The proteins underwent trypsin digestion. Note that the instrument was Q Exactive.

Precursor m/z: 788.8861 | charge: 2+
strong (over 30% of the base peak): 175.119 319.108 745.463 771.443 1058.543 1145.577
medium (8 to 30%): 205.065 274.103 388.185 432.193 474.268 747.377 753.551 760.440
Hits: {"M[Oxidation]GNISPLTGTDGEIR": "99%"}
Elemental formula: C64H109N19O25S
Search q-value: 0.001
Measured neutral mass: 1575.758 Da
Identified fragments:
1058.543,y10
1145.577,y11
319.108,b3
175.119,y1
205.065,b2
474.268,y4
432.193,b4
274.103,int GTD